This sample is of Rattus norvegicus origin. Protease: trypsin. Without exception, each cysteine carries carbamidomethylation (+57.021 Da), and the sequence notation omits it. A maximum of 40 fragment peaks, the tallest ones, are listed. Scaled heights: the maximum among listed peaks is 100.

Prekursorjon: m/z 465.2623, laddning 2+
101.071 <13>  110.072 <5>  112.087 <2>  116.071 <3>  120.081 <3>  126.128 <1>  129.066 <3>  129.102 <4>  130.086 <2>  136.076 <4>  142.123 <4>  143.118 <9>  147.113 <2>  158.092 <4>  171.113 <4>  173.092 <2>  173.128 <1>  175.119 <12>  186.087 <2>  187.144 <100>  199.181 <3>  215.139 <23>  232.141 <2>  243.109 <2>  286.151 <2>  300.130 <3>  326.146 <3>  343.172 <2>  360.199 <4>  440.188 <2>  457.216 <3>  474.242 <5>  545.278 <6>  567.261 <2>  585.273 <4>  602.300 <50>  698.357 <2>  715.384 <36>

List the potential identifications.
TLIGANGQR (confidence 99%)

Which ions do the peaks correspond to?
[(175.12, "y1"), (360.20, "y3"), (474.24, "y4"), (545.28, "y5"), (602.30, "y6"), (715.38, "y7"), (215.14, "b2"), (158.09, "y1-NH3"), (286.15, "y2-NH3"), (343.17, "y3-NH3"), (457.22, "y4-NH3"), (585.27, "y6-NH3"), (698.36, "y7-NH3"), (187.14, "a2"), (129.07, "int GA"), (143.12, "int IG-CO"), (171.11, "int IG"), (186.09, "int AN"), (243.11, "int GAN"), (300.13, "int NGQ"), (101.07, "immonium Q"), (112.09, "immonium R-NH3")]

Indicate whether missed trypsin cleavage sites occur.
None were missed.